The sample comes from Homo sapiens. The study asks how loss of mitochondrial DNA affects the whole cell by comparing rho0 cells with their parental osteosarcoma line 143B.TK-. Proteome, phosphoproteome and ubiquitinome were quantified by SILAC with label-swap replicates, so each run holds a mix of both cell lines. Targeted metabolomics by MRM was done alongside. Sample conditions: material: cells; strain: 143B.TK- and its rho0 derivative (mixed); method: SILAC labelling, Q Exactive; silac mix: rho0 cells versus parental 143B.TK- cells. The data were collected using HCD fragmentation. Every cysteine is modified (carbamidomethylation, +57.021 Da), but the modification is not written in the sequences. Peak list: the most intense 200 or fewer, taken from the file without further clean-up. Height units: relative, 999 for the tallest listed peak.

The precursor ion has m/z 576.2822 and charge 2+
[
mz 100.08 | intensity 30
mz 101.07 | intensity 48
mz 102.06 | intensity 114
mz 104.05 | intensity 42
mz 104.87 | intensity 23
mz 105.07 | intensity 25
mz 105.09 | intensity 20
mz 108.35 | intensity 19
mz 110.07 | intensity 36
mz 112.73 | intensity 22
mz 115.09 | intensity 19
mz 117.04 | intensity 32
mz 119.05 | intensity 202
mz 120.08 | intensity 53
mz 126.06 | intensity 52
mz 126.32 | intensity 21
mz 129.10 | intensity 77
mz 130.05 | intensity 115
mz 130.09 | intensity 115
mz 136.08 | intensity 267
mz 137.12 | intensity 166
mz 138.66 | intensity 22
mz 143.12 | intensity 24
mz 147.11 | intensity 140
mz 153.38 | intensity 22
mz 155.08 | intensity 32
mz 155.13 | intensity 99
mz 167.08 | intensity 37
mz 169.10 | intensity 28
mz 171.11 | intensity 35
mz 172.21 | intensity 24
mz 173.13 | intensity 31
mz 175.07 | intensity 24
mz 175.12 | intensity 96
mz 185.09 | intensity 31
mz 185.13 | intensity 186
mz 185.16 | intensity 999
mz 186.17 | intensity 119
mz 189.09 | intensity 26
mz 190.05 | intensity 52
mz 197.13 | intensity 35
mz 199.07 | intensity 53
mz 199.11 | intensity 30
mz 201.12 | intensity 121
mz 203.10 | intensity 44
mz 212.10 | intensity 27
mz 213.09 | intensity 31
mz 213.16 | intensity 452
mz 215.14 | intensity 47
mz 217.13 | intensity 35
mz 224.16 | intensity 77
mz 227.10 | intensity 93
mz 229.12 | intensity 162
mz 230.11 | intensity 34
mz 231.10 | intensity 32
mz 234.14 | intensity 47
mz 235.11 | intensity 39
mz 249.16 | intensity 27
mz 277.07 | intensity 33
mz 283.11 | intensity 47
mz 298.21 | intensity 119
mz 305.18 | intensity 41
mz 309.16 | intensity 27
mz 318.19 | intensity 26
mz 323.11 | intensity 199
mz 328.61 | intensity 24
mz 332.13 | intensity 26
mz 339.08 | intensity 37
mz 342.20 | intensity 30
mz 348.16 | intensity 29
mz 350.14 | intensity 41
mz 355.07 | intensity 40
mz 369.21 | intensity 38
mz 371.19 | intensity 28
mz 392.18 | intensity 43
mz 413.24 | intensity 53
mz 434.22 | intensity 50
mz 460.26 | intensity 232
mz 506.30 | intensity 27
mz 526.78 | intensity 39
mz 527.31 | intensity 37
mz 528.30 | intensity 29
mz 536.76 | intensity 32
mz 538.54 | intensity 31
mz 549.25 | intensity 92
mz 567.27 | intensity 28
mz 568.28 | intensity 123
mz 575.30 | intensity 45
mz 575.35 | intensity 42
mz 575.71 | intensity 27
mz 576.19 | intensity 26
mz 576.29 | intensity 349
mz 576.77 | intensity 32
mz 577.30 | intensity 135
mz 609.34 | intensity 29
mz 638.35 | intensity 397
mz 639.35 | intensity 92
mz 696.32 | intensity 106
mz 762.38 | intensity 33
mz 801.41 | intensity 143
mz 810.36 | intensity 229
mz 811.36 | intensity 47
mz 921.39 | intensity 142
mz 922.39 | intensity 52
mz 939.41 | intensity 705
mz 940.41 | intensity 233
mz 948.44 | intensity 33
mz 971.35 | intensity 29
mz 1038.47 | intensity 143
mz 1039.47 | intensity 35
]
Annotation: 102.06 is E immonium; 120.08 is F immonium; 129.10 is y1-H2O; 130.09 is y1-NH3; 147.11 is y1; 185.16 is a2; 186.17 is a2 isotope; 201.12 is int. VE-CO; 213.16 is b2; 229.12 is int. VE; 234.14 is y2; 305.18 is y3; 342.20 is b3; 434.22 is y4; 549.25 is y5; 696.32 is y6; 810.36 is y7; 921.39 is y8-H2O; 939.41 is y8; 940.41 is y8 isotope; 1038.47 is y9; 1039.47 is y9 isotope
Leading candidate: LVENFDEASK (prob. 99%)
Mods: none
Bonds covered: 9 of 9
Precursor neutral mass: 1150.550 Da